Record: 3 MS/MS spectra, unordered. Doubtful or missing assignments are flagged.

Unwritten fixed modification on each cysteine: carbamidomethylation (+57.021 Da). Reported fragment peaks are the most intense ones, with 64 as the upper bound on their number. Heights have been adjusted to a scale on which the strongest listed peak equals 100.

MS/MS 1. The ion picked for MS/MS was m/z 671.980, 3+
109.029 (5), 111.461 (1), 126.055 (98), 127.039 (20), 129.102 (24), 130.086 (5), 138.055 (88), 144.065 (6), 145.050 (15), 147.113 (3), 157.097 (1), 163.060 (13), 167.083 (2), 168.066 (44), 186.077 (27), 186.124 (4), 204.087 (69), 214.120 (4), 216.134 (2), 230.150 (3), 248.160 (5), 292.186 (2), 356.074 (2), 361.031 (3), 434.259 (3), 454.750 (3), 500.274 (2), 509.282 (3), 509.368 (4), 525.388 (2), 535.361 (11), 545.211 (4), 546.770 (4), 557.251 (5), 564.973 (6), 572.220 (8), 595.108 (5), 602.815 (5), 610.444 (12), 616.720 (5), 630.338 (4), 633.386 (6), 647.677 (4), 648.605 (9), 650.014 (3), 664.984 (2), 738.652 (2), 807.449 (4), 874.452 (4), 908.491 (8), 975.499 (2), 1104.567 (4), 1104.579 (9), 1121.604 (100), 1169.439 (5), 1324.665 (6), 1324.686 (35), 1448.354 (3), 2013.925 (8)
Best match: N(+892.32)VTHHVSVTK
Probability: 0.90
Identified fragments:
147.113,y1
248.160,y2
434.259,y4
807.449,y7
908.491,y8
454.750,y8++
214.120,b2
874.452,b8
975.499,b9
129.102,y1-H2O
130.086,y1-NH3
230.150,y2-H2O
186.124,a2
138.055,HexNAc fragment
144.065,HexNAc fragment
168.066,HexNAc-2H2O
186.077,HexNAc-H2O
204.087,HexNAc
1121.604,Y0
1324.686,Y1
2013.925,precursor

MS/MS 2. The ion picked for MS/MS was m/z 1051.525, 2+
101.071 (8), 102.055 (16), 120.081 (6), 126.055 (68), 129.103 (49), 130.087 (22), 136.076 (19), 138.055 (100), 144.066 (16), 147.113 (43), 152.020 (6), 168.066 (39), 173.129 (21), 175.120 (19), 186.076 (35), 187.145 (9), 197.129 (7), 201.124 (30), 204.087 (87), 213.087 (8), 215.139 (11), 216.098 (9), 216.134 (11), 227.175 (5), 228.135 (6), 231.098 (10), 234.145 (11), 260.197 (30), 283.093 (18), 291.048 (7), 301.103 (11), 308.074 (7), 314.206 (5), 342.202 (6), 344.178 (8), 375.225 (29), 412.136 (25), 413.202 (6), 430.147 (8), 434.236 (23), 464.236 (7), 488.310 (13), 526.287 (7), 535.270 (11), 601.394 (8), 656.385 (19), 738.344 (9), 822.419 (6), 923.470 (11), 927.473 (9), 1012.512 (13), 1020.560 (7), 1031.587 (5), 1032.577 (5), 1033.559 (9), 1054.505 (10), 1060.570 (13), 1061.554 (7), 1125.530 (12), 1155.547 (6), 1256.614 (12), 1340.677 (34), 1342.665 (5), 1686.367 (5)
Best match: unassigned

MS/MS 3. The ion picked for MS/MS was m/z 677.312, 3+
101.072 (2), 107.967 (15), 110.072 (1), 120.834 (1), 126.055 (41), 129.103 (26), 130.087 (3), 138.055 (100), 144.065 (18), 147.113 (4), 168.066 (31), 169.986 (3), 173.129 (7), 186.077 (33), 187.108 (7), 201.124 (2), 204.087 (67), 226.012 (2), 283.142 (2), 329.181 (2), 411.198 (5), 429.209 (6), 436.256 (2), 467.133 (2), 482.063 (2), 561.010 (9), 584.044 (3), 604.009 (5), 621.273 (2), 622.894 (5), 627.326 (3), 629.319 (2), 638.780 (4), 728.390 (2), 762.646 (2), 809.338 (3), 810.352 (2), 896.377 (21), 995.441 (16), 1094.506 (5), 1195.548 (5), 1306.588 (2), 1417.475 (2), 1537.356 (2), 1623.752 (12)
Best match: GDKQTVVSSTENCAK with O-linked sugar of composition HexNAc2 (+406.159 Da) (unlocalised)
Probability: 0.90
Identified fragments:
147.113,y1
621.273,y5
809.338,y7
896.377,y8
995.441,y9
1094.506,y10
1195.548,y11
429.209,b4
629.319,b6
728.390,b7
129.103,y1-H2O
130.087,y1-NH3
201.124,y2-NH3
1306.588,y12-NH3
283.142,b3-H2O
411.198,b4-H2O
138.055,HexNAc fragment
144.065,HexNAc fragment
168.066,HexNAc-2H2O
186.077,HexNAc-H2O
204.087,HexNAc
1623.752,Y0
187.108,internal VS
329.181,internal QTV
101.072,imm(Q)

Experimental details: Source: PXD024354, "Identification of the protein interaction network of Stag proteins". The specimen is from Homo sapiens. The study maps chromatin-bound STAG1 (SA1) interaction partners in HCT116 cells with and without acute auxin-induced RAD21 (cohesin) degradation. SA1 immunoprecipitations from untreated, auxin-treated, control siRNA and SA1 siRNA cells, plus IgG mock pulldowns, were compared by label-free quantification in three biological replicates. Cleavage enzyme: trypsin. What were the spectra measured on? Q Exactive. Note that fragments of known charge are reported as if singly charged.